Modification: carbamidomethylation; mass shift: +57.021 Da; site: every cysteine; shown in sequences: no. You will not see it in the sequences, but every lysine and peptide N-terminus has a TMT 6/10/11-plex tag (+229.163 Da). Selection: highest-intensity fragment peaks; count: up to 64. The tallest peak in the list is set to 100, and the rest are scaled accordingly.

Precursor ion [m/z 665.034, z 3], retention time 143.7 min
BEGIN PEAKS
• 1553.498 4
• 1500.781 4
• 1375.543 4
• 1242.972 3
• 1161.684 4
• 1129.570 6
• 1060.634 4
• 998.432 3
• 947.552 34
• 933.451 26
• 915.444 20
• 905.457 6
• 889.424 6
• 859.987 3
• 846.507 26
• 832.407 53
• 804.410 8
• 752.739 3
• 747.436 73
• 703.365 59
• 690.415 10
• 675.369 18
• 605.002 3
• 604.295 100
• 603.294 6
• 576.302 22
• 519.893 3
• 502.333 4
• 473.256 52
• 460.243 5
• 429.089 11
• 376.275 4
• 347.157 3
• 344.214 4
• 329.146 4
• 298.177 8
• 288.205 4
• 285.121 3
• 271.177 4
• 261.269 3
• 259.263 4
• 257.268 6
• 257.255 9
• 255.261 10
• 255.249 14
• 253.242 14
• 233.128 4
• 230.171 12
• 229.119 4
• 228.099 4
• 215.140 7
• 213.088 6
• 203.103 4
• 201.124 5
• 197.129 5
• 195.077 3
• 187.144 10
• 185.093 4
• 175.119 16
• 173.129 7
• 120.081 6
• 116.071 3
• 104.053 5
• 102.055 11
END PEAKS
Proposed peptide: GGEMVETLTVGSTTLIR, probability 99%
Modified residues: only the fixed ones; Calculated monoisotopic mass: 1992.0764 Da; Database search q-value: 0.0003; From protein: Fatty acid-binding protein, liver-type (A0A3Q2GN34); Location: 105-121; Neutral mass: 1992.080 Da
Ions assigned: y1 at 175.119, y2 at 288.205, y4 at 502.333, y6 at 690.415, y7 at 747.436, y8 at 846.507, y9 at 947.552, y10 at 1060.634, y11 at 1161.684, b2 at 344.214, b3 at 473.256, b4 at 604.295, b5 at 703.365, b6 at 832.407, b7 at 933.451, y2-NH3 at 271.177, b7-H2O at 915.444, b9-H2O at 1129.570, a4 at 576.302, a5 at 675.369, a6 at 804.410, a7 at 905.457, int. TV-CO at 173.129, int. TT-H2O at 185.093, int. TL-CO at 187.144, int. TL-H2O at 197.129, int. TV at 201.124, int. TT at 203.103, int. TL at 215.140, int. VE at 229.119, int. GSTT at 347.157, imm. E at 102.055, imm. M at 104.053, cleaved tag at 230.171

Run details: The sample was sourced from Cyprinodon variegatus. The study asks how the synthetic estrogen ethinyl estradiol changes the liver proteome of adult male sheepshead minnow. Fish were exposed to 100 ng/L ethinyl estradiol or a DMSO solvent control for 7 days. Five pools per treatment, each of three fish, were labelled in one TMT10-plex set and split into 8 fractions. Digestion protease: trypsin. Data were collected on LTQ Orbitrap Elite.